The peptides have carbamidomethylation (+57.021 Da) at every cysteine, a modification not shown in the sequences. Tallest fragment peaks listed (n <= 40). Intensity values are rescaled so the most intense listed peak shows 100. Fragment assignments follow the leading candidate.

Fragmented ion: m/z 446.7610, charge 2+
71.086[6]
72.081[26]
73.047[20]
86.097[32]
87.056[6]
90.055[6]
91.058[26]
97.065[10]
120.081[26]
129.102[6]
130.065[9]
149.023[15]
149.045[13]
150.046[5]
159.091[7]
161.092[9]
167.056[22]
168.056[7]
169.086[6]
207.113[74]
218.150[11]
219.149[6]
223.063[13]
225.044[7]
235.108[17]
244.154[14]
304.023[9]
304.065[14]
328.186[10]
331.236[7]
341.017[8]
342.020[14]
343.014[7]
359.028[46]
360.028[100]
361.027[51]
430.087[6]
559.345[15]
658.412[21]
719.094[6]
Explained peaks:
218.150,y2 +AK
331.236,y3 +I
559.345,y5 +LD
658.412,y6 +V
235.108,b2 +SF
129.102,y1-H2O
207.113,a2
328.186,internal VLD
72.081,imm. V
86.097,imm. L/I
120.081,imm. F
Candidates, best first:
- SFVLDIAK [99%]
Modified residues: none
Formula: C42H69N9O12
Calculated mass: 891.5066 Da
Explained intensity: 34%
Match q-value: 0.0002
Source protein: GMP synthase [glutamine-hydrolyzing] (TGME49_230450, A0A125YR57)
Position in protein: 236-243

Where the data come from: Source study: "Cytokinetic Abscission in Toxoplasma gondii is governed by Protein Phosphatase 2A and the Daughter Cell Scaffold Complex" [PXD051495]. The sample analysed here came from Toxoplasma gondii. The digest was prepared with trypsin. Instrument of acquisition: Q Exactive HF.